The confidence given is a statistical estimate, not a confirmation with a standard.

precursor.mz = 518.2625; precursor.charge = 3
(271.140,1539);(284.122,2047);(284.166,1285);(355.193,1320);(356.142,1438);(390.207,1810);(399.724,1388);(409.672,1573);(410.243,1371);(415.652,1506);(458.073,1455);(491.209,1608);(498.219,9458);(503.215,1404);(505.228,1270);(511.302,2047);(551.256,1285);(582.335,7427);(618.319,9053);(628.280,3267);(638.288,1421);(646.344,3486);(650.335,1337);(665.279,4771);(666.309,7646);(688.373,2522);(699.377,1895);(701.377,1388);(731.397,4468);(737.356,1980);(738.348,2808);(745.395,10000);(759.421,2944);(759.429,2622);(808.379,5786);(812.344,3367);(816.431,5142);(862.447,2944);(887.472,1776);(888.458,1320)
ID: PGEVDPAAAYAGVAHK - secure, 99%
Theoretical neutral mass: 1551.7682 Da
Cleavages seen: 8 of 15
Protein match: MobA-like NTP transferase domain protein (CCNA_01211, A0A0H3C7K8)
Observed mass: 1551.766 Da
Order not fixed by the main ion series: P1-E3, V4-D5, P6-A7, G12-A14, H15-K16
Peak identities: b(3) at 284.12, y(2) at 284.17, b(5) at 498.22, y(5) at 511.30, y(6) at 582.34, b(7) at 666.31, b(8) at 737.36, y(7) at 745.40, b(9) at 808.38, y(8) at 816.43, y(9) at 887.47

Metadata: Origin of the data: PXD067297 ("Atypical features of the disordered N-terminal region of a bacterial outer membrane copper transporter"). The sample was sourced from Caulobacter vibrioides NA1000. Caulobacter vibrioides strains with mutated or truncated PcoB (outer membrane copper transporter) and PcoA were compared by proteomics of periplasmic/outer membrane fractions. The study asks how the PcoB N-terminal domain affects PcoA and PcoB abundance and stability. Enzyme used for proteolysis: trypsin. Instrument | timsTOF Pro.